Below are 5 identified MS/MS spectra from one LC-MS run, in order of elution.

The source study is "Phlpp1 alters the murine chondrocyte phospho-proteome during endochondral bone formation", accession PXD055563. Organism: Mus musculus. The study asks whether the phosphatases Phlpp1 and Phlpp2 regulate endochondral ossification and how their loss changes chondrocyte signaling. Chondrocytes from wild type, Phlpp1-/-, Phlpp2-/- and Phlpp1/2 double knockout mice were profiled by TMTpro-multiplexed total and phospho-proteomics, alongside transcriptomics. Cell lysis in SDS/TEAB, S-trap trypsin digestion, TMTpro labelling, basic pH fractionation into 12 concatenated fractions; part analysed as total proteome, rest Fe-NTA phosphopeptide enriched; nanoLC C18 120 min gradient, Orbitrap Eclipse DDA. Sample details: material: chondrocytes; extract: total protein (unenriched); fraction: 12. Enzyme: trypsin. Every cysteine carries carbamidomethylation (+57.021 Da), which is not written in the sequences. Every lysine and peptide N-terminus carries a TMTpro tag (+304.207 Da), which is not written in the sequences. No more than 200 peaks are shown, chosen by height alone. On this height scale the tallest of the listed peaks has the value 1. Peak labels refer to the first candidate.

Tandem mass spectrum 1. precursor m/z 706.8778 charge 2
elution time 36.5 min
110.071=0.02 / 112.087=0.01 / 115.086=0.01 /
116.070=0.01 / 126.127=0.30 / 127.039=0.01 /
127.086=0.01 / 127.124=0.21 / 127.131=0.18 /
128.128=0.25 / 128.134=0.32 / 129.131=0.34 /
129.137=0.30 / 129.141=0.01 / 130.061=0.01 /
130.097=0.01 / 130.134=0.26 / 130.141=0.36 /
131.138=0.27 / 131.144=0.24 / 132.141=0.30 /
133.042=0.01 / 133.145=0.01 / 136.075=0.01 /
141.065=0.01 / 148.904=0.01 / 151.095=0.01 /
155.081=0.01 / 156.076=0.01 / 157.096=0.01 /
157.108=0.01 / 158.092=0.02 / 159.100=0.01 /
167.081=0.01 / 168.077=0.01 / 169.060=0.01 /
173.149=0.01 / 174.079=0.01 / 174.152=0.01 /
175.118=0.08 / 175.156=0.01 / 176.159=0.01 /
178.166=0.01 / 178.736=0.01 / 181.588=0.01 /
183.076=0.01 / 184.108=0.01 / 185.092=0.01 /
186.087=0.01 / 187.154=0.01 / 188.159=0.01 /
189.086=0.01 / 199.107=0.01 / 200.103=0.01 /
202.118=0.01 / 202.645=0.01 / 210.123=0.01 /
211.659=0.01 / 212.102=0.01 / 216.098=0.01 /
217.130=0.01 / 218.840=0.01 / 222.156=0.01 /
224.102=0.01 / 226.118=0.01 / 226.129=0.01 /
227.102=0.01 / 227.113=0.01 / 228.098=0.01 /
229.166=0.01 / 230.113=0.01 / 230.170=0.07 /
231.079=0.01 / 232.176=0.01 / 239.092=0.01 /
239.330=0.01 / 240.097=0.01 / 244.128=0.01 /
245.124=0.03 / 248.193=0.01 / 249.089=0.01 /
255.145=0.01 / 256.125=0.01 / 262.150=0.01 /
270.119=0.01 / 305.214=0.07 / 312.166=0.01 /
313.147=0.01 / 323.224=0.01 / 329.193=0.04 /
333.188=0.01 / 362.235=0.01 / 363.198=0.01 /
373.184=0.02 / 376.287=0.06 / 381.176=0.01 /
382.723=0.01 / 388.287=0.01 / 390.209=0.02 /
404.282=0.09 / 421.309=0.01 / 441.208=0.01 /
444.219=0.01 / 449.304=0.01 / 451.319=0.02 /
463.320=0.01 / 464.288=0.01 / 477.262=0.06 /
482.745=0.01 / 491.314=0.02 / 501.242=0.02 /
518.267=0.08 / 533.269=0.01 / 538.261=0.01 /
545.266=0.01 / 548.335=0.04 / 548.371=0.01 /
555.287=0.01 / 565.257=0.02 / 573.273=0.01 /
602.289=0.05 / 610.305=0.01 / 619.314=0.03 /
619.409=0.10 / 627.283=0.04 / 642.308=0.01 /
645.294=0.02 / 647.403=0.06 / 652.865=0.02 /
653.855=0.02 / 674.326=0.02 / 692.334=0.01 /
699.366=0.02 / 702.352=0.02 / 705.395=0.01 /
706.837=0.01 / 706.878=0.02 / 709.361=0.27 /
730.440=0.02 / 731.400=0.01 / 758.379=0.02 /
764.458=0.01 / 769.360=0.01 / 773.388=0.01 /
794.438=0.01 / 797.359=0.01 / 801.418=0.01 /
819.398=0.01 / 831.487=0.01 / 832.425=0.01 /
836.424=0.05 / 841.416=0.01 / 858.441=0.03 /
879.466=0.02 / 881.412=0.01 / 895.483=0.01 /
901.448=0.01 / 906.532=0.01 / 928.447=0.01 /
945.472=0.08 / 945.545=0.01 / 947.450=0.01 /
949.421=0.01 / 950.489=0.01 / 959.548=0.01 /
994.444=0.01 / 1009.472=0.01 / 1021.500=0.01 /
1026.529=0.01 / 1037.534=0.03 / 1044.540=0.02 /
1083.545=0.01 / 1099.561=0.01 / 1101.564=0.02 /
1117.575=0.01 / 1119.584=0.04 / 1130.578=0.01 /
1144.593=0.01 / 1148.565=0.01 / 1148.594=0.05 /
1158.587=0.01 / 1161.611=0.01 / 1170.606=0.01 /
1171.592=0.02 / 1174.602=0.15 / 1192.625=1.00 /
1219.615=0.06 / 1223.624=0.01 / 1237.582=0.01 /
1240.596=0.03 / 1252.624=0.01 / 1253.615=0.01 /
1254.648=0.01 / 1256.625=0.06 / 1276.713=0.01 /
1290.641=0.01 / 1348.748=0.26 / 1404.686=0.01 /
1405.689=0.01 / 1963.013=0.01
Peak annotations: 175.118 = y1, 262.150 = y2, 333.188 = y3, 390.209 = y4, 518.267 = y5, 619.314 = y6, 1009.472 = y10, 404.282 = b1, 491.314 = b2, 548.335 = b3, 647.403 = b4, 794.438 = b5, 895.483 = b6, 157.108 = y1-H2O, 158.092 = y1-NH3, 245.124 = y2-NH3, 373.184 = y4-NH3, 501.242 = y5-NH3, 602.289 = y6-NH3, 702.352 = y7-CH4SO, 801.418 = y8-CH4SO, 858.441 = y9-CH4SO, 945.472 = y10-CH4SO, 730.440 = b5-CH4SO, 831.487 = b6-CH4SO, 959.548 = b7-CH4SO, 376.287 = a1, 463.320 = a2, 619.409 = a4, 706.878 = p^2, 112.087 = immonium R-NH3, 305.214 = cleaved tag, 126.127 = tag reporter, 127.124 = tag reporter, 127.131 = tag reporter, 128.128 = tag reporter, 128.134 = tag reporter, 129.131 = tag reporter, 129.137 = tag reporter, 129.141 = tag reporter, 130.134 = tag reporter, 130.141 = tag reporter, 131.138 = tag reporter, 131.144 = tag reporter, 132.141 = tag reporter, 133.145 = tag reporter
What it could be: {"VSGVM[Oxidation]TQGASR": 0.99}
Explained intensity: 58%
Backbone bonds with an ion: 10 of 10
Observed mass: 1411.741 Da
Residues whose order the peaks leave open: none

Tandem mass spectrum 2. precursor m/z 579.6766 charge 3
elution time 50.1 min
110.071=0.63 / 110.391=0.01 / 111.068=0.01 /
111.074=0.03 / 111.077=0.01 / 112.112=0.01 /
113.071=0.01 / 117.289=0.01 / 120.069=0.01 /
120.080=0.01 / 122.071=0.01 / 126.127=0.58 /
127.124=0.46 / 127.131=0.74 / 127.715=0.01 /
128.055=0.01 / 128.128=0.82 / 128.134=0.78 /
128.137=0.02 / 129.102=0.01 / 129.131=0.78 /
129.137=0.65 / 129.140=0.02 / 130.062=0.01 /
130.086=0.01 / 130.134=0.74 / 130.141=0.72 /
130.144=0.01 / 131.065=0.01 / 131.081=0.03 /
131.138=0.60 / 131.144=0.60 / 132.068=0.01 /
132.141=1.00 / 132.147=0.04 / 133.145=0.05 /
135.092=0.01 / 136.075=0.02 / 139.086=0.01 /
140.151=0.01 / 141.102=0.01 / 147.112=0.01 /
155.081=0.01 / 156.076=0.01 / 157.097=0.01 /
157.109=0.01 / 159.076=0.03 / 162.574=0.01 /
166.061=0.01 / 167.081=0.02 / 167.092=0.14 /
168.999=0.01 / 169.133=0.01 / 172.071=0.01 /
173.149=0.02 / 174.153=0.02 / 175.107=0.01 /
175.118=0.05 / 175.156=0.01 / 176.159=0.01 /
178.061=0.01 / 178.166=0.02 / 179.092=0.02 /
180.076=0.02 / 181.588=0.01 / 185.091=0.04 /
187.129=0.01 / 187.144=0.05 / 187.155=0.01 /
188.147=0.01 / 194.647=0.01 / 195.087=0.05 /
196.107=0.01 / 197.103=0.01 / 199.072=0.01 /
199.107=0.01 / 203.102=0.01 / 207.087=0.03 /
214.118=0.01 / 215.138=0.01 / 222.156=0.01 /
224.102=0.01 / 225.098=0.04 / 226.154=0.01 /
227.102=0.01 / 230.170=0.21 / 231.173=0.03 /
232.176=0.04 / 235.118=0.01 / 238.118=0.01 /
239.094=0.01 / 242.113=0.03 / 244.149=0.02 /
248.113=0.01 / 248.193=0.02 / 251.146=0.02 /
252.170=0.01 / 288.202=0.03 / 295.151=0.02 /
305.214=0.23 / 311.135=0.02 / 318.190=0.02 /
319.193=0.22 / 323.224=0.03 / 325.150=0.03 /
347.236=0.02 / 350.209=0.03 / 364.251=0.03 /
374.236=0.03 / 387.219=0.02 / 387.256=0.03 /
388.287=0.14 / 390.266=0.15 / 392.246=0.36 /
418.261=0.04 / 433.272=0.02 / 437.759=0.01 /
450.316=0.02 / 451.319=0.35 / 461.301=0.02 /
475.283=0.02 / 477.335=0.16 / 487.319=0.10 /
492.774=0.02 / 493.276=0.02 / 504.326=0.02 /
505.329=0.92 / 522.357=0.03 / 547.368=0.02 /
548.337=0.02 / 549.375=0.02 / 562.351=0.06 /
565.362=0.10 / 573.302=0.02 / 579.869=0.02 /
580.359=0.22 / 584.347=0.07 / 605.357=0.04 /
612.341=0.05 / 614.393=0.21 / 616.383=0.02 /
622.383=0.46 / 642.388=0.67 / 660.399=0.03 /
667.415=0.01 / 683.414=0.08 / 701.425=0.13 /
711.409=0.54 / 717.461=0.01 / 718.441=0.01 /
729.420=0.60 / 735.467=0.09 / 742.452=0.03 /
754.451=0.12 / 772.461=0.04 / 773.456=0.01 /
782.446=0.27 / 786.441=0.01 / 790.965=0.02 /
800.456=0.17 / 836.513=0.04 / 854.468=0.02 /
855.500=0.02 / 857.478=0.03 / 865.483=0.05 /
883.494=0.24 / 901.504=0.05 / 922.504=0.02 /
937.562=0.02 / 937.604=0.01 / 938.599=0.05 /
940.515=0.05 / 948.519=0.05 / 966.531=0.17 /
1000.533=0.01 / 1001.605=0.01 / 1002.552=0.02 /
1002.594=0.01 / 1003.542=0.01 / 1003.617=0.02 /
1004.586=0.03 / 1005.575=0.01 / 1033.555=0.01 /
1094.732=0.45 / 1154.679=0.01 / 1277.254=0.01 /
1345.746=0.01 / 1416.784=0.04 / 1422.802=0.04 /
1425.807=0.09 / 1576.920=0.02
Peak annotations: 451.319 = y1, 565.362 = y2, 622.383 = y3, 735.467 = y4, 836.513 = y5, 937.562 = y6, 392.246 = b1, 505.329 = b2, 642.388 = b3, 729.420 = b4, 800.456 = b5, 901.504 = b6, 1002.552 = b7, 548.337 = y2-NH3, 605.357 = y3-NH3, 717.461 = y4-H2O, 718.441 = y4-NH3, 487.319 = b2-H2O, 711.409 = b4-H2O, 782.446 = b5-H2O, 883.494 = b6-H2O, 492.774 = b7-H2O^2, 364.251 = a1, 477.335 = a2, 614.393 = a3, 701.425 = a4, 772.461 = a5, 131.081 = int. SA-CO, 159.076 = int. SA, 172.071 = int. GN, 175.107 = int. TT-CO, 185.091 = int. TT-H2O, 187.144 = int. TI-CO, 197.103 = int. HS-CO, 203.102 = int. TT, 207.087 = int. HS-H2O, 215.138 = int. TI, 225.098 = int. HS, 110.071 = immonium H, 305.214 = cleaved tag, 126.127 = tag reporter, 127.124 = tag reporter, 127.131 = tag reporter, 128.128 = tag reporter, 128.134 = tag reporter, 128.137 = tag reporter, 129.131 = tag reporter, 129.137 = tag reporter, 129.140 = tag reporter, 130.134 = tag reporter, 130.141 = tag reporter, 130.144 = tag reporter, 131.138 = tag reporter, 131.144 = tag reporter, 132.141 = tag reporter, 132.147 = tag reporter, 133.145 = tag reporter, 111.074 = immonium H+i, 188.147 = int. TI-CO+i, 493.276 = b7-H2O^2+i
What it could be: {"SLHSATTIGNK": 0.99}
Explained intensity: 79%
Backbone bonds with an ion: 10 of 10
Organism: Mus musculus
Observed mass: 1736.008 Da
Residues whose order the peaks leave open: none

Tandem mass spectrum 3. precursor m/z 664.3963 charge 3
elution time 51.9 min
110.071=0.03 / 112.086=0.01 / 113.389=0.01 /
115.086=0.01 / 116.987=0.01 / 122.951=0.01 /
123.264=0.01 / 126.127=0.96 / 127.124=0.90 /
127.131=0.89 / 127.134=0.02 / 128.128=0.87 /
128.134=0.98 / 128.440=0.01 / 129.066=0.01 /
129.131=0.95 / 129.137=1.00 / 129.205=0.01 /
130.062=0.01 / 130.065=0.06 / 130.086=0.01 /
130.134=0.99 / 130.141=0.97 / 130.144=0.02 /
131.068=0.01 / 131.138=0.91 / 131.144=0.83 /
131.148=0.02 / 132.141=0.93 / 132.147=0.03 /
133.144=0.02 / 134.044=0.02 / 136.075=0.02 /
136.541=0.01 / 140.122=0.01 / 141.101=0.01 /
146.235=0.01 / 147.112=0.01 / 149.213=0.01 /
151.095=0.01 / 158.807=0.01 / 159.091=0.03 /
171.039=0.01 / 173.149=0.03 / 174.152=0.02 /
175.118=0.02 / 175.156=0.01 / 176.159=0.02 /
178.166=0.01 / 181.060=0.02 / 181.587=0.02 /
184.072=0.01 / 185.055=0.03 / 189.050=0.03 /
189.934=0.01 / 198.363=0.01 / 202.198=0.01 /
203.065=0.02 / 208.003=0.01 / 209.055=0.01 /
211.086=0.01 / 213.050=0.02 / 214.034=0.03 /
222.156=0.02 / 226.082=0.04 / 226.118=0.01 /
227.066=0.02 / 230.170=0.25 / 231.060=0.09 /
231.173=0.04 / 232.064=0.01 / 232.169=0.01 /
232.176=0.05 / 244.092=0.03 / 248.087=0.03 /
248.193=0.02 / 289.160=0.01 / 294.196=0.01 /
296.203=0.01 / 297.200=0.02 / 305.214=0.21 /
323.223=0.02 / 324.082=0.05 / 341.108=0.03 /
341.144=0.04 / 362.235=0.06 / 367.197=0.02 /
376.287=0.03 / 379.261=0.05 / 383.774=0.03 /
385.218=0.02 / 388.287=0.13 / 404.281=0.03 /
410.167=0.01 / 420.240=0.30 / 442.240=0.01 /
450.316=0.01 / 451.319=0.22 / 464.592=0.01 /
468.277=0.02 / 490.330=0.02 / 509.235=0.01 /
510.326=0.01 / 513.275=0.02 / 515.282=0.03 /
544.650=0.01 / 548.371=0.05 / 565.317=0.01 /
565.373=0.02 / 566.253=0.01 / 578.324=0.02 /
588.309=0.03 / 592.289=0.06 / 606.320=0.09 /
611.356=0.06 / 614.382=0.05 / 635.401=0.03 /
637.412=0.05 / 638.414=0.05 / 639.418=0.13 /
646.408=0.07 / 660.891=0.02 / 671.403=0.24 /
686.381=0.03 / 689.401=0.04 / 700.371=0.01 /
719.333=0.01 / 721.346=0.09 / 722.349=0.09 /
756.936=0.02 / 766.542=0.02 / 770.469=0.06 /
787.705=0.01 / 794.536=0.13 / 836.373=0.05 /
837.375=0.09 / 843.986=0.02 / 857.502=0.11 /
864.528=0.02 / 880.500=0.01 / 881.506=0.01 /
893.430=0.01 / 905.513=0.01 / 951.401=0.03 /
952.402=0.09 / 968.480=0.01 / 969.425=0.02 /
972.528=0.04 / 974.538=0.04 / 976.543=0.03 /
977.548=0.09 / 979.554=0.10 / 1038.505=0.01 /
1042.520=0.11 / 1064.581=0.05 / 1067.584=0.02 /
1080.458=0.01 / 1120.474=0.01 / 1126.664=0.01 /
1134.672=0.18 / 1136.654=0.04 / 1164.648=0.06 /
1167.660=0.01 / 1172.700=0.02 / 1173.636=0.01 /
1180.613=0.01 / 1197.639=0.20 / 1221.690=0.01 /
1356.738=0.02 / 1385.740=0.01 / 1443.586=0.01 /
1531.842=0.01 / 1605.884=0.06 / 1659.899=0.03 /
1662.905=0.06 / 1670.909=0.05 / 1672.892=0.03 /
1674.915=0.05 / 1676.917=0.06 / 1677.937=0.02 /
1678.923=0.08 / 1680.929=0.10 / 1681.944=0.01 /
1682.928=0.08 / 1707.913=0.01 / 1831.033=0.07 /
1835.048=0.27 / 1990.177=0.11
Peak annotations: 451.319 = y1, 614.382 = y2, 671.403 = y3, 770.469 = y4, 857.502 = y5, 972.528 = y6, 1197.639 = y8, 362.235 = b1, 794.536 = b2, 510.326 = b4^2, 1134.672 = b5, 611.356 = b6^2, 660.891 = b7^2, 689.401 = b8^2, 1180.613 = y8-NH3, 766.542 = a2, 341.144 = int. PQD, 136.075 = immonium Y, 305.214 = cleaved tag, 126.127 = tag reporter, 127.124 = tag reporter, 127.131 = tag reporter, 127.134 = tag reporter, 128.128 = tag reporter, 128.134 = tag reporter, 129.131 = tag reporter, 129.137 = tag reporter, 130.134 = tag reporter, 130.141 = tag reporter, 130.144 = tag reporter, 131.138 = tag reporter, 131.144 = tag reporter, 131.148 = tag reporter, 132.141 = tag reporter, 132.147 = tag reporter, 133.144 = tag reporter
What it could be: {"GKPQDSVGYK": 0.99}
Explained intensity: 71%
Backbone bonds with an ion: 8 of 9
Organism: Mus musculus
Observed mass: 1990.167 Da
Residues whose order the peaks leave open: P3-Q4

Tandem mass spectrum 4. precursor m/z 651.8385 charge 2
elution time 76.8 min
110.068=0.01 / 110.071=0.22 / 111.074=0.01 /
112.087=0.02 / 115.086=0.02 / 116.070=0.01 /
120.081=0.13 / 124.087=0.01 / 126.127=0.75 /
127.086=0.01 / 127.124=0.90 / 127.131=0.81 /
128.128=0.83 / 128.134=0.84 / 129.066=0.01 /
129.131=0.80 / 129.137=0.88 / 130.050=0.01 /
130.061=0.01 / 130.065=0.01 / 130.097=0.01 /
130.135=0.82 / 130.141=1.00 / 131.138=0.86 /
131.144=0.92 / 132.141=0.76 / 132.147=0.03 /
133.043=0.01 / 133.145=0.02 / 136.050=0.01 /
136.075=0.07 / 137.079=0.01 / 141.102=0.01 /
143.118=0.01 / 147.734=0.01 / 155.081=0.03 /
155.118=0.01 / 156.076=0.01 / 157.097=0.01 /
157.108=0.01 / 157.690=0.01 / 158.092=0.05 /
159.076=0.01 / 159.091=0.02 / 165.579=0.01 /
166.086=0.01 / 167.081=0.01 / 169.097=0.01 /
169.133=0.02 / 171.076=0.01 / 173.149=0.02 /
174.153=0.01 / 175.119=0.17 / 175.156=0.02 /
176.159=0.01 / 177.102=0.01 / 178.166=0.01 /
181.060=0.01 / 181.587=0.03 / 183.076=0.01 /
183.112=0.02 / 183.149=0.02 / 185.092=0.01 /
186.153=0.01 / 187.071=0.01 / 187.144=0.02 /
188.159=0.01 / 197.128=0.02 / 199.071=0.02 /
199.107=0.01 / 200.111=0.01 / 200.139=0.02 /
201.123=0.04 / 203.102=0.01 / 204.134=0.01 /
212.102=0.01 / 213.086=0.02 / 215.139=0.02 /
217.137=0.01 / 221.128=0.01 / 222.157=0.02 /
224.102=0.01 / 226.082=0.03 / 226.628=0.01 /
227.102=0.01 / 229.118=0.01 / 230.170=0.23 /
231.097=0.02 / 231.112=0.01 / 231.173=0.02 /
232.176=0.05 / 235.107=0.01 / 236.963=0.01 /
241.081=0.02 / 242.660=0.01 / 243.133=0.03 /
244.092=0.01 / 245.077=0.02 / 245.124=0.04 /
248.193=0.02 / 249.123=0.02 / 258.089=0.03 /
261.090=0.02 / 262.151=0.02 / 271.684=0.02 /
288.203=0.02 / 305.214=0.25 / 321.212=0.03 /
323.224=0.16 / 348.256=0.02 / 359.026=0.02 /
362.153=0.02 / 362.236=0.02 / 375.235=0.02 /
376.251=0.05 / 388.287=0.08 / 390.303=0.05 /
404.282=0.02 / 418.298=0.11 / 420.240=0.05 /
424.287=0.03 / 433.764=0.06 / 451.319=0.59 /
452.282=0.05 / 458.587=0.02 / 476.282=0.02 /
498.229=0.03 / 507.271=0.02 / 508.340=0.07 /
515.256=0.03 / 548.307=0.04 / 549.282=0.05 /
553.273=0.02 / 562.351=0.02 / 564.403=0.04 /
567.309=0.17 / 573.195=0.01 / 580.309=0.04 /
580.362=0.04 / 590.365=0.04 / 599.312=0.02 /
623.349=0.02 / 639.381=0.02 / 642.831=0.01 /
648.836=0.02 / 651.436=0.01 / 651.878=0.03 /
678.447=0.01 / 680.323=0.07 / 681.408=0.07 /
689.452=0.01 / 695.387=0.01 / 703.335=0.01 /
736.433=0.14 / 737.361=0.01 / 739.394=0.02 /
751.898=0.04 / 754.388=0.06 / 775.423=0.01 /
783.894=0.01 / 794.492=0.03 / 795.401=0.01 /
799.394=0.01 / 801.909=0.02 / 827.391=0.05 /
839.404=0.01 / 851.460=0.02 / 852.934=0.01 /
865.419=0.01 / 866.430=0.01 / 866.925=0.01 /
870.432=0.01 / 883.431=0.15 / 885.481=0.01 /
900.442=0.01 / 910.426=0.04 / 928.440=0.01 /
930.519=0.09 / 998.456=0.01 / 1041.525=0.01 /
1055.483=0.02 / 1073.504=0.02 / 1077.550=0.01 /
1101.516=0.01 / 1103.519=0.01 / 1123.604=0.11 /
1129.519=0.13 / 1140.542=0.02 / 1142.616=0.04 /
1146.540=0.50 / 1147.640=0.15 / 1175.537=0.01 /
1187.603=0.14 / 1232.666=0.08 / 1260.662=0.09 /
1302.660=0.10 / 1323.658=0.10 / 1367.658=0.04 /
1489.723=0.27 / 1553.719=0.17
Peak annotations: 175.119 = y1, 262.151 = y2, 375.235 = y3, 476.282 = y4, 623.349 = y5, 754.388 = y6, 883.431 = y7, 420.240 = b1, 549.282 = b2, 680.323 = b3, 827.391 = b4, 928.440 = b5, 1041.525 = b6, 157.108 = y1-H2O, 158.092 = y1-NH3, 245.124 = y2-NH3, 737.361 = y6-NH3, 865.419 = y7-H2O, 910.426 = b5-H2O, 799.394 = a4, 900.442 = a5, 642.831 = p-H2O^2, 1302.660 = p, 112.087 = immonium R-NH3, 120.081 = immonium F, 305.214 = cleaved tag, 126.127 = tag reporter, 127.124 = tag reporter, 127.131 = tag reporter, 128.128 = tag reporter, 128.134 = tag reporter, 129.131 = tag reporter, 129.137 = tag reporter, 130.135 = tag reporter, 130.141 = tag reporter, 131.138 = tag reporter, 131.144 = tag reporter, 132.141 = tag reporter, 132.147 = tag reporter, 133.145 = tag reporter
What it could be: {"DEMFTLSR": 0.90}
Explained intensity: 65%
Backbone bonds with an ion: 7 of 7
Organism: Mus musculus
Observed mass: 1301.662 Da
Residues whose order the peaks leave open: none

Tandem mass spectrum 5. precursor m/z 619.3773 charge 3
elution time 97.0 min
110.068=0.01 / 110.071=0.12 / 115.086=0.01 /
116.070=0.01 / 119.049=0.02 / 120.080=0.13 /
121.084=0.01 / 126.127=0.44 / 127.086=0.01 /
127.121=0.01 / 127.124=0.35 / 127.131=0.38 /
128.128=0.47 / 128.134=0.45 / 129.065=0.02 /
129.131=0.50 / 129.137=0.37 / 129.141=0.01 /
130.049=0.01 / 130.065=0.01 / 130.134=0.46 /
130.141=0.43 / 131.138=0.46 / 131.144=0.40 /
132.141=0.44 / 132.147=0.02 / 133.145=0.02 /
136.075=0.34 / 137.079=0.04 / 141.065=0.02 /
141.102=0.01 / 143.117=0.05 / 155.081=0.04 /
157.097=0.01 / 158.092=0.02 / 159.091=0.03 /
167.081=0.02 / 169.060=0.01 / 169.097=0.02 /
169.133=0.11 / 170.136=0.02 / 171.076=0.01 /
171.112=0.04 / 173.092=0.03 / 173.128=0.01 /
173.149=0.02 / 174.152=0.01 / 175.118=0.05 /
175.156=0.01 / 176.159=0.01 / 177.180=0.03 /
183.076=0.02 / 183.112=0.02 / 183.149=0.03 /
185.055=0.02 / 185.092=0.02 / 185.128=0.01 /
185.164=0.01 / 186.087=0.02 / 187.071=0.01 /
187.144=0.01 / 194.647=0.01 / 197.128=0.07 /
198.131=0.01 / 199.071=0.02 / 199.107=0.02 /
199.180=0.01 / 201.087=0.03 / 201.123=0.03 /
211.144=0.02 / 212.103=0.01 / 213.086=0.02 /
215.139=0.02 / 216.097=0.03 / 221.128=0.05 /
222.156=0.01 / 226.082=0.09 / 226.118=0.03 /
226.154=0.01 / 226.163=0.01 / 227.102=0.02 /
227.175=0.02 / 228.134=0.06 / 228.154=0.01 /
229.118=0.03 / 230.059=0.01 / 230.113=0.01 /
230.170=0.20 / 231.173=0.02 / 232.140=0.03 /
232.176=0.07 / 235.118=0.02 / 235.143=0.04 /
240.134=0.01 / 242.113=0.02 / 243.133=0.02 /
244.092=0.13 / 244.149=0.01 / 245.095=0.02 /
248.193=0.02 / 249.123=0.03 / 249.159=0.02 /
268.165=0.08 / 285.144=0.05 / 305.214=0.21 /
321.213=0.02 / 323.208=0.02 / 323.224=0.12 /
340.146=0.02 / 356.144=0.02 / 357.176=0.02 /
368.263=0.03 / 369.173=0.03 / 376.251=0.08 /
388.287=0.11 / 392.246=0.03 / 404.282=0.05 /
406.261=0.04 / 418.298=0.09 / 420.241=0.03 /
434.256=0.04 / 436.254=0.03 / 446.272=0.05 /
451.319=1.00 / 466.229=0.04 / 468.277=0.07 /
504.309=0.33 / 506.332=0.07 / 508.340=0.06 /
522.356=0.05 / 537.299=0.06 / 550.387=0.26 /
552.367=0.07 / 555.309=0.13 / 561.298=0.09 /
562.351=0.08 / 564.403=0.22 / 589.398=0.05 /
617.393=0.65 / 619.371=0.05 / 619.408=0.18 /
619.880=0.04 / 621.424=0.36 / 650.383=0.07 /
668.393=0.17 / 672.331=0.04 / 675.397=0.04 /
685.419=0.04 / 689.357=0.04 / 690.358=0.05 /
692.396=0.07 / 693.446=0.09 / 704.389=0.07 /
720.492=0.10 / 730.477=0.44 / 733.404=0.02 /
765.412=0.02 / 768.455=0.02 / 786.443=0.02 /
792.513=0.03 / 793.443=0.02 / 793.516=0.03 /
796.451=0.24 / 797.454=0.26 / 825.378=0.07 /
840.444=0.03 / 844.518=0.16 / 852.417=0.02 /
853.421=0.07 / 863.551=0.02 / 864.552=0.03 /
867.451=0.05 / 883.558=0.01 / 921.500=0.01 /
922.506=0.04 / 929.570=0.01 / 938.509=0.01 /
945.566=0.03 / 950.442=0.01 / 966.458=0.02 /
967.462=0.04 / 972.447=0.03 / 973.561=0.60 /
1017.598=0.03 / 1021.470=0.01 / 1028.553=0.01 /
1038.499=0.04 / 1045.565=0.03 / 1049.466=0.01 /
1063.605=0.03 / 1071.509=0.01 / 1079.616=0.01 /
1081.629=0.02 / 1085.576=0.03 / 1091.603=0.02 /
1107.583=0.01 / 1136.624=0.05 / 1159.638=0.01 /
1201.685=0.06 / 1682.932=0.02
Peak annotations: 451.319 = y1, 226.163 = y1^2, 550.387 = y2, 621.424 = y3, 720.492 = y4, 883.558 = y5, 376.251 = b1, 504.309 = b2, 617.393 = b3, 730.477 = b4, 844.518 = b5, 973.561 = b6, 1136.624 = b7, 555.309 = y7-NH3^2, 668.393 = y9-NH3^2, 589.398 = a3, 945.566 = a6, 619.371 = p^3, 143.117 = int. VA-CO, 171.112 = int. VA, 199.180 = int. LL-CO, 216.097 = int. NE-CO, 226.082 = int. NE-H2O, 227.175 = int. LL, 228.134 = int. LN, 244.092 = int. NE, 357.176 = int. LNE, 136.075 = immonium Y, 305.214 = cleaved tag, 126.127 = tag reporter, 127.121 = tag reporter, 127.124 = tag reporter, 127.131 = tag reporter, 128.128 = tag reporter, 128.134 = tag reporter, 129.131 = tag reporter, 129.137 = tag reporter, 129.141 = tag reporter, 130.134 = tag reporter, 130.141 = tag reporter, 131.138 = tag reporter, 131.144 = tag reporter, 132.141 = tag reporter, 132.147 = tag reporter, 133.145 = tag reporter, 137.079 = immonium Y+i, 245.095 = int. NE+i
What it could be: {"AQLLNEYVAVK": 0.99}
Explained intensity: 65%
Backbone bonds with an ion: 10 of 10
Organism: Mus musculus
Observed mass: 1855.110 Da
Residues whose order the peaks leave open: none